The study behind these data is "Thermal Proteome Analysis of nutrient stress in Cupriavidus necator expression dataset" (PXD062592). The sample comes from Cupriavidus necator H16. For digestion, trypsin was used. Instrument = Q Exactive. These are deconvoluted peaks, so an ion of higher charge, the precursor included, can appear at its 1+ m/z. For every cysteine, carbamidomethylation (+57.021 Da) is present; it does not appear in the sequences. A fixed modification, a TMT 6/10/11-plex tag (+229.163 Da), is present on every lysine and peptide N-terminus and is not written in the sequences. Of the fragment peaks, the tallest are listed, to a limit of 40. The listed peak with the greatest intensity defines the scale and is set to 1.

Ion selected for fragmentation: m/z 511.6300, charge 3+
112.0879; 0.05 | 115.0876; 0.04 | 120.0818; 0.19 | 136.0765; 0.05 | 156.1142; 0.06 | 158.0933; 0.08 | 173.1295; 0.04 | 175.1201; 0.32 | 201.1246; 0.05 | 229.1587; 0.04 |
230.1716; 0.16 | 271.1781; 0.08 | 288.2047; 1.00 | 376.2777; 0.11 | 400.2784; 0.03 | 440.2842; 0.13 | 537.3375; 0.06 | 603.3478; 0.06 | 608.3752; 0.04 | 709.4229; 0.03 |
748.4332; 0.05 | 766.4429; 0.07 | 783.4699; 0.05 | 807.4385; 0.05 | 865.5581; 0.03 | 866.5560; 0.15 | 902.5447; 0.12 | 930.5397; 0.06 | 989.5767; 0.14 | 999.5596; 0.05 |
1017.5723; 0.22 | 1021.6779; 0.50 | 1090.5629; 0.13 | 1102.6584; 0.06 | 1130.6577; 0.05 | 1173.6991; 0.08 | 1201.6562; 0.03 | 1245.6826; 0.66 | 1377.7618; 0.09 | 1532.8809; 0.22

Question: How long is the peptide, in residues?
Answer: 12 amino acid residues.

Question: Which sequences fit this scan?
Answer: ARPATGFSLDLR
Confidence: almost certain

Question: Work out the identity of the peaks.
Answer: {"288.2047": "y2", "1245.6826": "b10", "175.1201": "y1", "1017.5723": "b8", "1532.8809": "precursor", "120.0818": "Imm-F", "230.1716": "cleaved tag", "989.5767": "a8", "440.2842": "b2-NH3", "902.5447": "a7", "158.0933": "y1-NH3", "271.1781": "y2-NH3", "766.4429": "b6-NH3", "537.3375": "b3-NH3", "603.3478": "y5", "1102.6584": "a9", "930.5397": "b7", "999.5596": "b8-H2O", "201.1246": "internal SL", "807.4385": "y7", "112.0879": "Imm-R-NH3", "783.4699": "b6", "1130.6577": "b9", "608.3752": "b4-NH3", "173.1295": "internal SL-CO", "229.1587": "b2++", "709.4229": "b5-NH3"}

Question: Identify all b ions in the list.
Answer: b2, b6, b7, b8, b9 and b10.

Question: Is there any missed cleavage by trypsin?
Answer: Count: 0.

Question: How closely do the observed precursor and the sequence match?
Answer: Using the theoretical m/z of 511.6297, one obtains an error of +0.5 ppm.